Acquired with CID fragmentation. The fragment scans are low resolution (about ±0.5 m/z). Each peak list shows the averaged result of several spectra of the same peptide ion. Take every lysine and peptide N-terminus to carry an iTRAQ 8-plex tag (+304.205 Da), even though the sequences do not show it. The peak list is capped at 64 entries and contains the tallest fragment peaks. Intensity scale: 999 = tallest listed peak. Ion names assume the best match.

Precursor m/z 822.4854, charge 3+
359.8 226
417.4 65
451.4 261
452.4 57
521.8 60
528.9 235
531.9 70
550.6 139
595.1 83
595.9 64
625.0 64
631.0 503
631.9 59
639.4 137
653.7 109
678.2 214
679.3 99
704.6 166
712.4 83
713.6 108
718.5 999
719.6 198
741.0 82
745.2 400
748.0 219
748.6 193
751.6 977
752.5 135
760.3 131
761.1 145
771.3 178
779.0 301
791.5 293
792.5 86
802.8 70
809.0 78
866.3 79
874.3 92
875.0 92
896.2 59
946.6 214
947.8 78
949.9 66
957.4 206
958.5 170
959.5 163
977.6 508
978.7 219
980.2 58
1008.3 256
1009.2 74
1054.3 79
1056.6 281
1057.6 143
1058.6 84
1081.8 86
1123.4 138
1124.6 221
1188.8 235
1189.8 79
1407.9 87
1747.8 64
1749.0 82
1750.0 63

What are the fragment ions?
y1+ +K 451.4 | y4+ +PAV 718.5 | y4++ 359.8 | y5++ +D 417.4 | y6+ +I 946.6 | y9++ +PSF 639.4 | y11++ +PN 745.2 | b4+ 791.5 | b5+ +W 977.6 | b7+ +PN 1188.8 | b10++ +PSF 760.3 | b12+ +ID 1747.8 | b15++ +PAV 1008.3 | b6-H2O+ 1056.6 | b10-H2O++ 751.6 | y1+ iso1 452.4 | y4+ iso1 719.6 | b4+ iso1 792.5 | b5+ iso1 978.7 | b6-H2O+ iso1 1057.6 | b7+ iso1 1189.8 | b12+ iso1 1749.0

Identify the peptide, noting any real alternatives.
LLFLWPNPSFIDPAVK
Posterior probability: 99%
Close rivals: none

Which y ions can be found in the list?
y1, y4, y5, y6, y9 and y11.

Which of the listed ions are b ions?
b4, b5, b7, b10, b12 and b15.

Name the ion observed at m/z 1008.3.
m/z 1008.3 is assigned as b15++, that is, the first 15 residues (LLFLWPNPSFIDPAV), charge 2+.